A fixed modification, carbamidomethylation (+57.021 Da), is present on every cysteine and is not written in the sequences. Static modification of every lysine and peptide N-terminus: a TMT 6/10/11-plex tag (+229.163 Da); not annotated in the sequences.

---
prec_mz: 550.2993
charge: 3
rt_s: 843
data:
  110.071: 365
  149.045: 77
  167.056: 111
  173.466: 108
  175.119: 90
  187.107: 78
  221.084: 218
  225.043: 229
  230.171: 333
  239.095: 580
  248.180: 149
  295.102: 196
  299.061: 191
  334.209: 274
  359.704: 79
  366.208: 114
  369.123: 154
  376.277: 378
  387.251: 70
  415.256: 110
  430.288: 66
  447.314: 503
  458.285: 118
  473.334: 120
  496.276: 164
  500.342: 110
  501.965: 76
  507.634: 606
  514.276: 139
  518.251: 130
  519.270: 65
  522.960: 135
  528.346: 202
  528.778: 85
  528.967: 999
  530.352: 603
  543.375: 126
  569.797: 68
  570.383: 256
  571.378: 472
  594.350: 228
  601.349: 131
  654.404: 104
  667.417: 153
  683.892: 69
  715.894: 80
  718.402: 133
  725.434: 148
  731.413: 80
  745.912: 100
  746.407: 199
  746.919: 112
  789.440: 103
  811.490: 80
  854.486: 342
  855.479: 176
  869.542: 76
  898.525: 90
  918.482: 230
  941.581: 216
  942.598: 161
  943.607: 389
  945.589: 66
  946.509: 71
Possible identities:
1. DIIM(+15.99)AEHM(+15.99)AK	99%
Modified residues: oxidation on M4 and oxidation on M8
Bonds covered: 7 of 9
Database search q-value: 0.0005
Protein: Adenosylhomocysteinase (CHLRE_03g204250v5, A8IXE0)
Protein positions: 328-337
Protein's organism: Chlamydomonas reinhardtii
Residues the ladder does not order: D1-I2, I3-M4
Fragment ions: imm H = 110.071, tag ion = 230.171, y4-CH4SO++ = 334.209, y4++ = 366.208, y1 = 376.277, a2 = 430.288, y2 = 447.314, b2 = 458.285, b7-H2O++ = 519.270, precursor-CH4SO+++ = 528.967, y3-CH4SO = 530.352, a3 = 543.375, y3 = 594.350, b4-CH4SO = 654.404, b4 = 718.402, y4 = 731.413, b5 = 789.440, b6-CH4SO = 854.486, b6 = 918.482

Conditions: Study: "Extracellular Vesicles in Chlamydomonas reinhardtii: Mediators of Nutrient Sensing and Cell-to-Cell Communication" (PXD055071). Sample organism: Chlamydomonas reinhardtii. Conditions of this sample: material: extracellular vesicles from culture medium. The proteins were cleaved with trypsin. Mass spectrometer: Orbitrap Fusion. Fragmentation method: HCD.